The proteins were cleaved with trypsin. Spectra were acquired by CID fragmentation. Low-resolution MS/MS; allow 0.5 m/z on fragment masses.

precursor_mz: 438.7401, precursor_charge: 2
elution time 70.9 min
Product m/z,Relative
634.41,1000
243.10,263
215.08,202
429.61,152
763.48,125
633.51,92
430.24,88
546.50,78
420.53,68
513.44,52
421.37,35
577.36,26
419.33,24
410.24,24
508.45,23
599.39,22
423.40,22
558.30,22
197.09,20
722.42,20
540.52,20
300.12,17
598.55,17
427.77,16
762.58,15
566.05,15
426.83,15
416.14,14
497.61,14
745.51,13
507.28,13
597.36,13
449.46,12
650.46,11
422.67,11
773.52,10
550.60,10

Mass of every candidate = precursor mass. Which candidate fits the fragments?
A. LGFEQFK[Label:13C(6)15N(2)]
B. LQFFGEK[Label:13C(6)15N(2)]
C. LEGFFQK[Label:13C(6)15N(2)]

C
A count of matched b and y ions gives 3 for A, 2 for B and 7 for C.

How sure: 99%
Fragment assignments:
430.24: y3
577.36: y4
634.41: y5
763.48: y6
243.10: b2
722.42: b6
215.08: a2
419.33: a4
429.61: precursor-H2O++